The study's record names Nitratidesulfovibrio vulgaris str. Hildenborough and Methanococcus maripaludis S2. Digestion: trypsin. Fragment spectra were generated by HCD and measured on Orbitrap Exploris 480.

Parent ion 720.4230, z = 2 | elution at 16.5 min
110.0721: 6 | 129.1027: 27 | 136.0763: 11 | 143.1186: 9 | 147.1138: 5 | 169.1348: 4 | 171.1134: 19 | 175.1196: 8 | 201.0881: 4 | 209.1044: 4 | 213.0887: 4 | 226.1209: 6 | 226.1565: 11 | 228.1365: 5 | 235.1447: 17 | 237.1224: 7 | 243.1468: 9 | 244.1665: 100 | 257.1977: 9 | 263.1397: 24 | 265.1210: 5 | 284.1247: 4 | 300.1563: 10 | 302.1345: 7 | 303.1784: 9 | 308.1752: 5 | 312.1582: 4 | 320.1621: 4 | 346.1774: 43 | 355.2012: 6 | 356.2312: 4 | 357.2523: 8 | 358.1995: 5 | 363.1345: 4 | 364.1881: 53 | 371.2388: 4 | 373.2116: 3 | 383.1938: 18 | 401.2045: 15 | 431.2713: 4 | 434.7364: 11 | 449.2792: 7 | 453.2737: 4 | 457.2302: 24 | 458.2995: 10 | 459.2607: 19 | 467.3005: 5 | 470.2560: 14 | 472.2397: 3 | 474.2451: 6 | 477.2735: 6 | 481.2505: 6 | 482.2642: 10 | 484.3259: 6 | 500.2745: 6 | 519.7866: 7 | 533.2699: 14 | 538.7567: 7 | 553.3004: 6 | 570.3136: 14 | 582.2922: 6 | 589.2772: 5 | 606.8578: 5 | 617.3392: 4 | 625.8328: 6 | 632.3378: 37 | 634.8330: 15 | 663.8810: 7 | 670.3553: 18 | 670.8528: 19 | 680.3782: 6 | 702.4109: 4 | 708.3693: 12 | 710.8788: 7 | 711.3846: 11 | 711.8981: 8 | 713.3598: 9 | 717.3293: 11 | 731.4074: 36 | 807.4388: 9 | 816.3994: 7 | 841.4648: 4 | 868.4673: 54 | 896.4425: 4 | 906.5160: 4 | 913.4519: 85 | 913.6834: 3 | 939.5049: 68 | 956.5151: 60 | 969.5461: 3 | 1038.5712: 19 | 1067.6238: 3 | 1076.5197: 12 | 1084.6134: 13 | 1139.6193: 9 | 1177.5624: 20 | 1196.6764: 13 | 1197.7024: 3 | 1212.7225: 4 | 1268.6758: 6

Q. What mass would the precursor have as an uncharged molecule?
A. 1438.831 Da, i.e. (m/z − 1.00728) × 2.

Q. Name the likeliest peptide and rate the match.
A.
1. INKKPLELMEPK, 99%

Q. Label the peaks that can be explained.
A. y2 at 244.17; y8 at 956.52; y1-H2O at 129.10; y8-NH3++ at 470.26; b10 at 1196.68; y9 at 1084.61; y2-H2O at 226.16; y11++ at 663.88; b4 at 484.33; y3-H2O at 355.20; b2 at 228.14; y1 at 147.11; y10++ at 606.86; b4-NH3 at 467.30; b3 at 356.23; y7-H2O at 841.46; y5 at 617.34; y10 at 1212.72; b9 at 1067.62; y3 at 373.21
Probable second peptide in the scan: VAETVAHVVTEGAR [z=2] - b2 at 171.11; y1 at 175.12; b3 at 300.16; y3 at 303.18; b4 at 401.20; b5 at 500.27; y5 at 533.27; y6 at 632.34; b7 at 708.37; y7 at 731.41; b8 at 807.44; y8 at 868.47; y9 at 939.50; y10 at 1038.57; y11 at 1139.62